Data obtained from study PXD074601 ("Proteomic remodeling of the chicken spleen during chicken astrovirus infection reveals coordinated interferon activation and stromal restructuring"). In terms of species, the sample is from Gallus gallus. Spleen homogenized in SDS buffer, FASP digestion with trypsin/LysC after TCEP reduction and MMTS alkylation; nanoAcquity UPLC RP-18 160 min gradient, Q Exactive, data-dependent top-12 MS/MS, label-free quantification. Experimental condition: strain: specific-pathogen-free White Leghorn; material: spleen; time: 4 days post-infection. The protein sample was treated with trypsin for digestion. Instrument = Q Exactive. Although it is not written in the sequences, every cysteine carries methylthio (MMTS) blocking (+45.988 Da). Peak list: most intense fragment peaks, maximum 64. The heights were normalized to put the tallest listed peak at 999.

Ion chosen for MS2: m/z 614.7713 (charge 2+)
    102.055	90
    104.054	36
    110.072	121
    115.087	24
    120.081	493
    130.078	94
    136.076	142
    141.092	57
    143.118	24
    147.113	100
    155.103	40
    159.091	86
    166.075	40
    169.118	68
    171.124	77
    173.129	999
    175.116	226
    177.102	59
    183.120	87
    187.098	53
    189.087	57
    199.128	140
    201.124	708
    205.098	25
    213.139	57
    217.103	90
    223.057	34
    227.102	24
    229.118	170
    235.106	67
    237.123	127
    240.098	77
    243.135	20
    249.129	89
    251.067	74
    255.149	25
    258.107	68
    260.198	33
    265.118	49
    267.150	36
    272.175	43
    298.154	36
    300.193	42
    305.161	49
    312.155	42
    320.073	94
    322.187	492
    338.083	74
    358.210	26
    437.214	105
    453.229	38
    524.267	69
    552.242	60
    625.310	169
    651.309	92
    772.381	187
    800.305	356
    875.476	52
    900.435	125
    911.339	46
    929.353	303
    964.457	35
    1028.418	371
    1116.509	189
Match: SIVECVDDFR
Certainty: very strong
Alternatives: n/a
Modifications: only the fixed ones
Formula: C51H81N13O18S2
Calculated monoisotopic mass: 1227.5264 Da
Precursor error: +1.3 ppm
Intensity explained: 58%
From protein: SEC23-interacting protein (SEC23IP, A0A8V0XG70)
Precursor neutral mass: 1227.528 Da
Assigned peaks: 173.129 [a2], 201.124 [b2], 120.081 [imm. F], 322.187 [y2], 1028.418 [y8], 800.305 [y6], 929.353 [y7], 175.116 [y1], 229.118 [internal VE], 437.214 [y3], 651.309 [y5], 102.055 [imm. E], 552.242 [y4], 305.161 [y2-NH3], 911.339 [y7-H2O], 300.193 [b3]